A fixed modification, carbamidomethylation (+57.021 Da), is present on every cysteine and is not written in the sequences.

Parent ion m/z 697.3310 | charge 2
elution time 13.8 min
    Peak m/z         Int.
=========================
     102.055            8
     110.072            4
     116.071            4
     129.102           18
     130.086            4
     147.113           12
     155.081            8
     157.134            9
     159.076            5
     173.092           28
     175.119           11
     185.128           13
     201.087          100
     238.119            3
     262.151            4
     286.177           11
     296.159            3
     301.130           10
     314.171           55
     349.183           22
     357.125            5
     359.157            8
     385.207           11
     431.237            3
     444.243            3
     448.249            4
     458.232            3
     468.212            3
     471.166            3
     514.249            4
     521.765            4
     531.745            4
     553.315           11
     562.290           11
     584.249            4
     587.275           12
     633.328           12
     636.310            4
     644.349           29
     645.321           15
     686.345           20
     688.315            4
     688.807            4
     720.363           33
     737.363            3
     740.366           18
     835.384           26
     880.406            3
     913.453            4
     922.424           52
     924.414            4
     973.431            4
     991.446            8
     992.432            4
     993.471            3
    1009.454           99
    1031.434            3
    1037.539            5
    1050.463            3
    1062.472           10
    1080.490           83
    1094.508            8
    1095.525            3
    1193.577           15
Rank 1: AEIASSDSANVSSR
Probability correct: 99%
Elemental formula: C54H92N18O25
Monoisotopic mass: 1392.6481 Da
Precursor mass error: -0.5 ppm
Protein: Phosphatidylinositol 4,5-bisphosphate 3-kinase catalytic subunit beta isoform (PIK3CB, P42338)
Organism: Homo sapiens
Precursor neutral mass: 1392.647 Da
Interpreted peaks:
* 201.087 = b2
* 1009.454 = y10
* 1080.490 = y11
* 314.171 = b3
* 922.424 = y9
* 720.363 = y7
* 173.092 = a2
* 835.384 = y8
* 349.183 = y3
* 1193.577 = y12
* 185.128 = int. IA
* 633.328 = y6
* 286.177 = a3
* 385.207 = b4
* 175.119 = y1
* 562.290 = y5
* 1062.472 = y11-H2O
* 157.134 = int. IA-CO
* 991.446 = y10-H2O
* 102.055 = immonium E
* 159.076 = int. AS
* 992.432 = y10-NH3
* 262.151 = y2
* 688.807 = precursor-NH3 2+
* 688.315 = precursor-H2O 2+
* 448.249 = y4
* 531.745 = y11-H2O 2+
* 296.159 = b3-H2O

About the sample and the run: Sample species: Homo sapiens. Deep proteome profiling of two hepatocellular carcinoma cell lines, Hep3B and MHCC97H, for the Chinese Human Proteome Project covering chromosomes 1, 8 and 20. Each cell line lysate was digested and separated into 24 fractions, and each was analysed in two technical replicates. Conditions of this sample: run type: fraction series; strain: Hep3B; material: cells; health: hepatocellular carcinoma; method: Q Exactive, data-dependent LC-MS/MS; fraction: fraction 16. Fragmentation | HCD.